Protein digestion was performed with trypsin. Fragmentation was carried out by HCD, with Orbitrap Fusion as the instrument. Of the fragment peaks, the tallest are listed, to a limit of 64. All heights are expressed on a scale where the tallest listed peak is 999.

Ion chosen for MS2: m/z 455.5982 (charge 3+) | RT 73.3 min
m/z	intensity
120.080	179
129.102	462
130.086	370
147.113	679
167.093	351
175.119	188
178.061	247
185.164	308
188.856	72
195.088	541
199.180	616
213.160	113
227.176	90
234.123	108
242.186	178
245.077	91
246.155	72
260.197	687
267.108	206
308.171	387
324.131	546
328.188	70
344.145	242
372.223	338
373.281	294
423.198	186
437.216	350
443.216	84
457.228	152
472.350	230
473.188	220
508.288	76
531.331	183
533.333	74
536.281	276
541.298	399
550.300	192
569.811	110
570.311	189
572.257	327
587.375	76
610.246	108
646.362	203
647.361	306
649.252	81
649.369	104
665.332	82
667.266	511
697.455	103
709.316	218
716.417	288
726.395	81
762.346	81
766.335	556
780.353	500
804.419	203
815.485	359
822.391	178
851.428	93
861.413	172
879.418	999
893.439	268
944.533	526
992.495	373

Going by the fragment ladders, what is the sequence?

Precursor (3+) at m/z 455.5982: neutral mass 1363.773 Da.

y series read C-terminus first; origin at water plus a proton (19.018):
y1 147.113: +128.095 = K
y2 260.197: +113.084 = L/I
y3 373.281: +113.084 = L/I
y4 472.350: +99.069 = V
y5 587.375: +115.025 = D
y6 716.417: +129.042 = E
y7 815.485: +99.068 = V
y8 944.533: +129.048 = E
Mass difference, last y ion to MH+: 420.25 = residues left unassigned

b-ion ladder, read starting at the N-terminus, from a single proton (1.007):
b2 227.176: +226.169 = a mass that would fit L/I + L/I
b ion 550.300: +323.124 = a gap (could be H + W, in either order)
b ion 649.369: +99.069 = V
b ion 893.439: +244.070 = a gap (could be D + E, or M(+15.99) + P, in either order)
b ion 992.495: +99.056 = V
Going from the last b ion to the whole peptide (MH+ minus water): 354.27 = residues left unassigned

Between the cleavages of b 227.176 and y 944.533, by the precursor mass: 194.08 = a gap (could be G + H, in either order)

Result: [226.169 Da][194.08 Da]EVEDVLLK, incomplete where a mass is shown. Mass does not tell L from I, so L stands for either.

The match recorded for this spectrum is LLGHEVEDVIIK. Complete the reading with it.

LL accounts for the 226.169 gap (calc. 226.168).
GH accounts for the 194.08 gap (calc. 194.080).
Total: 1363.771 Da calculated, 1363.773 Da from the precursor.

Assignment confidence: very high, 99%
Identified fragments: 129.102: y1-18 | 130.086: y1-17 | 147.113: y1 | 199.180: a2 | 227.176: b2 | 242.186: y2-18 | 260.197: y2 | 308.171: int. LGH | 324.131: int. GHE | 328.188: int. DVI | 344.145: int. VED | 373.281: y3 | 423.198: int. GHEV | 437.216: int. LGHE | 443.216: int. VEDV | 457.228: int. EDVI | 472.350: y4 | 473.188: int. EVED | 541.298: y9(2+) | 550.300: b5 | 569.811: y10(2+) | 587.375: y5 | 649.369: b6 | 716.417: y6 | 815.485: y7 | 893.439: b8 | 944.533: y8 | 992.495: b9